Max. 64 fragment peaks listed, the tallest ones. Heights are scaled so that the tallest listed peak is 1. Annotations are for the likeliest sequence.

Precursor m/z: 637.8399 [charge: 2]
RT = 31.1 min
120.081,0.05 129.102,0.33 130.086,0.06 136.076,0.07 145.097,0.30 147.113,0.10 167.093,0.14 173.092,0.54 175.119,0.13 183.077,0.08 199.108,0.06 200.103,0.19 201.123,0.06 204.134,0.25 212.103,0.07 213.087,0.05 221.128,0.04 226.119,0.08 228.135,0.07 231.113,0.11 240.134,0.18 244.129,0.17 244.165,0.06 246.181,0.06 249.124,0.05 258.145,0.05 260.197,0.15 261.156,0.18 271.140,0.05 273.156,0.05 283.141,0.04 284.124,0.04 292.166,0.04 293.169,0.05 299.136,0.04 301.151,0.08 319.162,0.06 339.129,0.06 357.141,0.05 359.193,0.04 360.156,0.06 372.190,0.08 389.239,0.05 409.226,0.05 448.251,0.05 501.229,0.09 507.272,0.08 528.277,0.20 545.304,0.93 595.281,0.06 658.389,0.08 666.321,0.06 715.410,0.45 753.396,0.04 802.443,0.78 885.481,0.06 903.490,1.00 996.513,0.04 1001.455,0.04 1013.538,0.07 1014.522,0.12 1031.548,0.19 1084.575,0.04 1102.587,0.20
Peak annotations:
y9 903.49
y5 545.30
y8 802.44
b2 173.09
y7 715.41
a2 145.10
y5-NH3 528.28
y11 1102.59
AQ internal 200.10
y10 1031.55
SGL-H2O internal 240.13
b3 244.13
y1 175.12
y10-NH3 1014.52
y10-H2O++ 507.27
y6 658.39
AQT internal 301.15
b3-H2O 226.12
b4 372.19
y10-H2O 1013.54
y9-H2O 885.48
y4 448.25
SGL internal 258.15
AAQ internal 271.14
AQT-H2O internal 283.14
TSGL internal 359.19
y11-H2O 1084.58
Candidate: TAAQTSGLPSSVR
Assignment confidence: 99%
Calculated mass: 1273.6626 Da
Precursor mass error: +2.1 ppm
Share of listed intensity explained: 68%
Backbone bonds with an ion: 9 of 12
Measured neutral mass: 1273.665 Da
Order not fixed by the main ion series: T1-A2, S10-V12

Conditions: Taxonomy: Homo sapiens. Recorded for this sample: clinical group: histologically normal; time: adult; material: monocytes; extract: basic reversed-phase peptide fractionation; method: basic reversed-phase fractionation, LTQ Orbitrap Elite; fraction: 22. Fragmentation = HCD.